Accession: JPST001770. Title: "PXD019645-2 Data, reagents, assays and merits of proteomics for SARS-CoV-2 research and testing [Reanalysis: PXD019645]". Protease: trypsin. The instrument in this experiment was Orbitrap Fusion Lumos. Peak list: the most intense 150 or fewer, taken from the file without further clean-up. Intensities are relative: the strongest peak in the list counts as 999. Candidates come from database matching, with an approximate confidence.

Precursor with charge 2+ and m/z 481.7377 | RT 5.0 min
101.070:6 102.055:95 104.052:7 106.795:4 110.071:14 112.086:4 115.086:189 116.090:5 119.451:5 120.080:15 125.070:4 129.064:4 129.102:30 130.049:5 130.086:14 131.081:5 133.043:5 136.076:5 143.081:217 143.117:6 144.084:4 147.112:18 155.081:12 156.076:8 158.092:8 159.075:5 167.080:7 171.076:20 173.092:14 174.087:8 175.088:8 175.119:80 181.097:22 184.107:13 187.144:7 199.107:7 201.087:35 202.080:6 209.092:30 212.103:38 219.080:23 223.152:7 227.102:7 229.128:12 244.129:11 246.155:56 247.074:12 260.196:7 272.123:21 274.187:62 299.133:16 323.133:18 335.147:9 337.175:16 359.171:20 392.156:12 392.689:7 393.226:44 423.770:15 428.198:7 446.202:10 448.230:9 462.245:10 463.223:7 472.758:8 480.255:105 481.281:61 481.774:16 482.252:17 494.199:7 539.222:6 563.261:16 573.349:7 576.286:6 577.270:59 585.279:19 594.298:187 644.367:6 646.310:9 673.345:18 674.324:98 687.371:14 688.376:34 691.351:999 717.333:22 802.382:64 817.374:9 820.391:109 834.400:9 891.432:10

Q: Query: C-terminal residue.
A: R = arginine.

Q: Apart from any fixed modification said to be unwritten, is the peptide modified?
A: No, there is none to report.

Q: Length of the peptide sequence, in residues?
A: The peptide is 9 residues long.

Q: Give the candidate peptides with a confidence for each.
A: AAEPNSFAR (0.99)

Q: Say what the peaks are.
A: 175.12 -> y1 | 246.16 -> y2 | 393.23 -> y3 | 594.30 -> y5 | 691.35 -> y6 | 820.39 -> y7 | 891.43 -> y8 | 143.08 -> b2 | 272.12 -> b3 | 158.09 -> y1-NH3 | 229.13 -> y2-NH3 | 462.25 -> y4-H2O | 463.22 -> y4-NH3 | 576.29 -> y5-H2O | 577.27 -> y5-NH3 | 673.35 -> y6-H2O | 674.32 -> y6-NH3 | 337.18 -> y6-H2O++ | 802.38 -> y7-H2O | 125.07 -> b2-H2O | 115.09 -> a2 | 244.13 -> a3 | 173.09 -> int(AE-CO) | 174.09 -> int(NS-CO) | 184.11 -> int(PN-CO) | 199.11 -> int(EP-CO) | 201.09 -> int(AE) | 202.08 -> int(NS) | 209.09 -> int(EP-H2O) | 212.10 -> int(PN) | 227.10 -> int(EP) | 299.13 -> int(PNS) | 446.20 -> int(PNSF) | 102.06 -> E immonium | 112.09 -> R-NH3 immonium | 120.08 -> F immonium | 116.09 -> a2 isotope | 144.08 -> b2 isotope

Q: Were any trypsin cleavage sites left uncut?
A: No missed sites.

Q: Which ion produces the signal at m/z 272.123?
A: m/z 272.123 corresponds to b3, i.e. the first 3 residues (AAE), charge 1+.